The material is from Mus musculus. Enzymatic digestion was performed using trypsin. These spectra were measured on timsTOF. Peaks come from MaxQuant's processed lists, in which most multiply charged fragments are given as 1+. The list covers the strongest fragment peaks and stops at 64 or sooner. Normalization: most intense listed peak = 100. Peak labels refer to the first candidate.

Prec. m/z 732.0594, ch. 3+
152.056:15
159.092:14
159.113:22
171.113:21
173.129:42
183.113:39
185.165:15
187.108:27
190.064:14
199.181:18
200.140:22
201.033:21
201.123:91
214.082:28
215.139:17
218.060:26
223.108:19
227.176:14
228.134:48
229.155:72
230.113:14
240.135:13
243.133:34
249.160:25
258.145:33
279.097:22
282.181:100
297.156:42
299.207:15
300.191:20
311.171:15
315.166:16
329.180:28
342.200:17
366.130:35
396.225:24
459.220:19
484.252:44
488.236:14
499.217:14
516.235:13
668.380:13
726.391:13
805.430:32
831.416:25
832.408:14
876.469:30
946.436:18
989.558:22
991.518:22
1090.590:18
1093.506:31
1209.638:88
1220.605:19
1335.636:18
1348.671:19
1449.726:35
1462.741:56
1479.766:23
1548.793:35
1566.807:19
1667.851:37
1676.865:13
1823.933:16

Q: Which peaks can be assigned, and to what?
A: 282.181 -> b3-H2O, 201.123 -> b2, 1209.638 -> y11, 1462.741 -> y14-NH3, 228.134 -> internal QV, 484.252 -> y4, 173.129 -> a2, 183.113 -> b2-H2O, 1667.851 -> y16, 1548.793 -> y15-H2O, 258.145 -> internal SVA, 805.430 -> y7, 876.469 -> y8, 329.180 -> y3-H2O, 187.108 -> internal SV, 1479.766 -> y14, 989.558 -> y9, 159.113 -> internal SV-CO, 200.140 -> internal QV-CO, 171.113 -> internal VA, 300.191 -> b3, 1566.807 -> y15, 1823.933 -> y18, 315.166 -> internal SVAG, 668.380 -> y6, 726.391 -> precursor-NH3^3, 240.135 -> internal SVA-H2O

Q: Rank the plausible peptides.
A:
* ISVAGVTSGNVGYLAHAIHQVT (prob. 0.99)

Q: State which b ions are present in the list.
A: b2 and b3.